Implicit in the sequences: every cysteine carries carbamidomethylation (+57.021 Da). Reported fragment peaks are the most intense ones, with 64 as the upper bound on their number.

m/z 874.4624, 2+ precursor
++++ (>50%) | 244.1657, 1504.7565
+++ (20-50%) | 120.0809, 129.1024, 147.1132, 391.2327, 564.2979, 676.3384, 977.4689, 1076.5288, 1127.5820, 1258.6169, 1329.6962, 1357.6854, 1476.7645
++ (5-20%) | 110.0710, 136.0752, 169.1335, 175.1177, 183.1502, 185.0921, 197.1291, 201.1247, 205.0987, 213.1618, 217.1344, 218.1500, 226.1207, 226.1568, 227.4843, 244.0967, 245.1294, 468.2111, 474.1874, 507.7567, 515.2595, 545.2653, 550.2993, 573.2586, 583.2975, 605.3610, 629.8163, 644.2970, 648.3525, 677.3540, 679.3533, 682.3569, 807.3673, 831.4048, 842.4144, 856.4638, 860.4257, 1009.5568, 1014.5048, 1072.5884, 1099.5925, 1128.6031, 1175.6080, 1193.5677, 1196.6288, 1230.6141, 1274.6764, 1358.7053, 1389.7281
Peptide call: YRDQIPSPGLMVFPK
ID confidence: secure
Next best: none
Elemental formula: C81H126N20O21S
Explained intensity: 64%
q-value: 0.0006
Protein match: Sodium/potassium-transporting ATPase subunit beta-3 (ATP1B3, Q3T0C6)
Observed mass: 1746.910 Da
Order not shown by the fragments: Y1-I5, P6-S7, P8-G9
Assignments: 244.1657 (y2), 1504.7565 (b13), 1476.7645 (a13), 1357.6854 (b12), 1329.6962 (a12), 391.2327 (y3), 1258.6169 (b11), 1127.5820 (b10), 120.0809 (F immonium), 676.3384 (b5), 147.1132 (y1), 564.2979 (b10 2+), 129.1024 (y1-H2O), 860.4257 (b7), 1014.5048 (b9), 226.1568 (y2-H2O), 1072.5884 (y10), 629.8163 (b11 2+), 648.3525 (y12-H2O 2+), 507.7567 (b9 2+), 136.0752 (Y immonium), 245.1294 (internal-FP), 1099.5925 (a10), 842.4144 (b7-H2O), 217.1344 (internal-FP-CO), 185.0921 (internal-PS), 679.3533 (b12 2+)

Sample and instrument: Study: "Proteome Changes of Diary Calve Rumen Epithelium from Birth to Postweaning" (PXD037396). The sample comes from Bos taurus. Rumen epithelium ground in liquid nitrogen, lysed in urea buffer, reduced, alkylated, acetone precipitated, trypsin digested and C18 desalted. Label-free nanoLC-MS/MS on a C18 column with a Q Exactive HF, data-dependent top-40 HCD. The sample: strain: Holstein; material: rumen epithelium. Enzyme used for proteolysis: trypsin. Fragment spectra were generated by HCD and measured on Q Exactive HF.